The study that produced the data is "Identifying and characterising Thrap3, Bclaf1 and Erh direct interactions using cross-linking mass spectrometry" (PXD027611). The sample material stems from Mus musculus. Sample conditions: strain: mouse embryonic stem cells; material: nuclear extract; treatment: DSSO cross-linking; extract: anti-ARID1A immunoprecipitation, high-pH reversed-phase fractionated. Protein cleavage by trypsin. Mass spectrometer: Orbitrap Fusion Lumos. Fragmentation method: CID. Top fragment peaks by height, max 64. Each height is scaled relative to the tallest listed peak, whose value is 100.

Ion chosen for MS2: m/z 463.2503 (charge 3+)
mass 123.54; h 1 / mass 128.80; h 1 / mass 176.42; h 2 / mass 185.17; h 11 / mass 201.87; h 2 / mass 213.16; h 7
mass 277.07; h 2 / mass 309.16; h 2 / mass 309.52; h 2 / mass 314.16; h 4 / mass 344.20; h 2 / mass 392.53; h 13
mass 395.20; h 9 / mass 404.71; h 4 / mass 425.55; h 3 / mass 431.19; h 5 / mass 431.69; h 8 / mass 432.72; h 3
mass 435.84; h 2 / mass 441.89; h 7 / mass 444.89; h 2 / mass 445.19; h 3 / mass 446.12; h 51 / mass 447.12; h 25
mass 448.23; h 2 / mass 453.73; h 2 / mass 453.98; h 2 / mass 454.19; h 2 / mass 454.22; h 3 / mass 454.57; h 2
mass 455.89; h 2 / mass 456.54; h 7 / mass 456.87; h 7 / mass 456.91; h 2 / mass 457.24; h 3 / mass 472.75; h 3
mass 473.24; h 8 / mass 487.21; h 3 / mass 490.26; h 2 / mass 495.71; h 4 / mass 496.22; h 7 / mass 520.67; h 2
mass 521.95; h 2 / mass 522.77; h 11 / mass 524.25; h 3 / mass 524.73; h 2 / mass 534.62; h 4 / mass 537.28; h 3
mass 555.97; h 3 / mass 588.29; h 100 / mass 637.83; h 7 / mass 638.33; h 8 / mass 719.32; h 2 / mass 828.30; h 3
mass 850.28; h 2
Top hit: IVMVHRQDAYR
Assignment confidence: 99%
PTMs: none
Calculated monoisotopic mass: 1386.7190 Da
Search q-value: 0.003
Neutral mass: 1386.729 Da
Fragment matches: 185.17 = a_2; 213.16 = b_2; 344.20 = b_3; 392.53 = y_9+++; 404.71 = y_6++; 425.55 = y_10+++; 473.24 = y_7++; 490.26 = b_8++; 522.77 = y_8++; 524.25 = y_4; 588.29 = y_9++; 637.83 = y_10++; 638.33 = y_10++ iso1